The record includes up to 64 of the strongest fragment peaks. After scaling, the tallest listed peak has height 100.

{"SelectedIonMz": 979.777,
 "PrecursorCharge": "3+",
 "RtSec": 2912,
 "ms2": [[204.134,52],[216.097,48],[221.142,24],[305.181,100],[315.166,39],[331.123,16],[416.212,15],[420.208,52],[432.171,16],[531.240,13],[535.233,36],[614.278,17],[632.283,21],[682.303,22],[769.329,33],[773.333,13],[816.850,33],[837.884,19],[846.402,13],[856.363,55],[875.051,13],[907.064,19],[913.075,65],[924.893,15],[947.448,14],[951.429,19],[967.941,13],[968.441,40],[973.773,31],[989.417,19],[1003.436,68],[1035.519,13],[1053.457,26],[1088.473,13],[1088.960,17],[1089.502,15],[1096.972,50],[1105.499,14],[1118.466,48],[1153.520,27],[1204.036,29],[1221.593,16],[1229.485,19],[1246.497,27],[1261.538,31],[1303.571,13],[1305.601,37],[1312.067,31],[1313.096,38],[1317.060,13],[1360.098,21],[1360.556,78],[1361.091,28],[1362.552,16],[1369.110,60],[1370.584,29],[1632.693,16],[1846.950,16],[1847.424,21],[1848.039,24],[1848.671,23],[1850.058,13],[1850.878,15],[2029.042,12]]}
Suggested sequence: SINTDTLSKETDSGKNQDFSSFDDTGK (confident)
Modifications: none
Formula: C121H189N33O52
Calculated monoisotopic mass: 2936.3159 Da
Explained intensity: 73%
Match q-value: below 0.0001
Source protein: Protein NEDD1 (NEDD1, Q8NHV4)
Species: Homo sapiens
Neutral mass: 2936.309 Da
Matched peaks: y2 = 204.134, internal NT = 216.097, y3 = 305.181, b3 = 315.166, internal NTD = 331.123, b4 = 416.212, y4 = 420.208, internal NTDT = 432.171, b5 = 531.240, y5 = 535.233, b6-H2O = 614.278, b6 = 632.283, y6 = 682.303, y7 = 769.329, y14^2 = 773.333, y15^2 = 816.850, b16-NH3^2 = 837.884, b16^2 = 846.402, y8 = 856.363, y24^3 = 875.051, y17^2 = 924.893, b18^2 = 967.941, precursor-H2O^3 = 973.773, y18^2 = 989.417, y9 = 1003.436, y19^2 = 1053.457, y20-NH3^2 = 1088.473, y20^2 = 1096.972, y10 = 1118.466, y21^2 = 1153.520, y22^2 = 1204.036, y11-NH3 = 1229.485, y11 = 1246.497, y23^2 = 1261.538, y24-NH3^2 = 1303.571, b12 = 1305.601, y24^2 = 1312.067, b24^2 = 1317.060, y25-H2O^2 = 1360.098, y12 = 1360.556, y25^2 = 1369.110, y15 = 1632.693

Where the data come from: The sample was obtained from Homo sapiens. Proteolytic enzyme: trypsin. Measured on Q Exactive HF-X (HCD).